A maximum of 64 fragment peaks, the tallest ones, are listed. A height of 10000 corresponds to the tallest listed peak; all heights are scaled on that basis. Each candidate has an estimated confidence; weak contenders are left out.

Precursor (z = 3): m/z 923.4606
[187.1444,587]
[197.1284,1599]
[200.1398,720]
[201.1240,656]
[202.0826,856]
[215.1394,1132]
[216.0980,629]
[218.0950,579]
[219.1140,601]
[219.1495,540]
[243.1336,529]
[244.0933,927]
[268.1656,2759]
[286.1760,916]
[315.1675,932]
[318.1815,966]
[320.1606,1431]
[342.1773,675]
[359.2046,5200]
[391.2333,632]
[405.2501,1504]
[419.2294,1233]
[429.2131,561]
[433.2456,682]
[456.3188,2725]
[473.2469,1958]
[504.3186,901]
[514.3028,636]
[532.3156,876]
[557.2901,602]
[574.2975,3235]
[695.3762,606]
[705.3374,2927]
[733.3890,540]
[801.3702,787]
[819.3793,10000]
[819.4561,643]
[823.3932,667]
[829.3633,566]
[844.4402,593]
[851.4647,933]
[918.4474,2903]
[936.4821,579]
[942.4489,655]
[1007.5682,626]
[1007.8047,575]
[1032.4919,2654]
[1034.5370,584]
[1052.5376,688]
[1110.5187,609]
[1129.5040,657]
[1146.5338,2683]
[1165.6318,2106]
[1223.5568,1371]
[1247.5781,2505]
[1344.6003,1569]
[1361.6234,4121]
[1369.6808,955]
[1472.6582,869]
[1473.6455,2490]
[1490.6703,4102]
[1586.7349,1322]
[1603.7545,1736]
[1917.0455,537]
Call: LTAFVYGVSNIIENTNNVNMTNPSR [0.99]
PTMs: none
Chemical formula: C119H190N34O40S
Calculated monoisotopic mass: 2767.3599 Da
Mass error: +0.0 ppm
Species: Saccharomyces cerevisiae
Measured neutral mass: 2767.360 Da
Peak annotations:
[187.1444,587] [a2+]
[197.1284,1599] [b2-H2O+]
[200.1398,720] [?]
[201.1240,656] [?]
[202.0826,856] [SN internal]
[215.1394,1132] [b2+]
[216.0980,629] [NT internal]
[218.0950,579] [?]
[219.1140,601] [AF internal]
[219.1495,540] [?]
[243.1336,529] [IE internal]
[244.0933,927] [EN internal]
[268.1656,2759] [b3-H2O+]
[286.1760,916] [b3+]
[315.1675,932] [SNI internal]
[318.1815,966] [AFV internal]
[320.1606,1431] [TAF internal]
[342.1773,675] [y3-NH3+]
[359.2046,5200] [y3+]
[391.2333,632] [?]
[405.2501,1504] [a4+]
[419.2294,1233] [TAFV internal]
[429.2131,561] [TNNV internal]
[433.2456,682] [b4+]
[456.3188,2725] [?]
[473.2469,1958] [y4+]
[504.3186,901] [a5+]
[514.3028,636] [b5-H2O+]
[532.3156,876] [b5+]
[557.2901,602] [?]
[574.2975,3235] [y5+]
[695.3762,606] [b6+]
[705.3374,2927] [y6+]
[733.3890,540] [?]
[801.3702,787] [y7-H2O+]
[819.3793,10000] [y7+]
[819.4561,643] [?]
[823.3932,667] [?]
[829.3633,566] [?]
[844.4402,593] [?]
[851.4647,933] [b8+]
[918.4474,2903] [y8+]
[936.4821,579] [?]
[942.4489,655] [?]
[1007.5682,626] [?]
[1007.8047,575] [?]
[1032.4919,2654] [y9+]
[1034.5370,584] [b10-H2O+]
[1052.5376,688] [b10+]
[1110.5187,609] [y20-NH3++]
[1129.5040,657] [y10-NH3+]
[1146.5338,2683] [y10+]
[1165.6318,2106] [b11+]
[1223.5568,1371] [?]
[1247.5781,2505] [y11+]
[1344.6003,1569] [y12-NH3+]
[1361.6234,4121] [y12+]
[1369.6808,955] [?]
[1472.6582,869] [y13-H2O+]
[1473.6455,2490] [y13-NH3+]
[1490.6703,4102] [y13+]
[1586.7349,1322] [y14-NH3+]
[1603.7545,1736] [y14+]
[1917.0455,537] [?]

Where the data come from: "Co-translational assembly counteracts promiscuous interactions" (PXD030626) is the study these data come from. The biological material was derived from Saccharomyces cerevisiae. Sample conditions: material: affinity pull-down eluate. The protease used was trypsin. Mass spectrometer used: Orbitrap Fusion Lumos. Peaks come from MaxQuant's processed lists, in which most multiply charged fragments are given as 1+.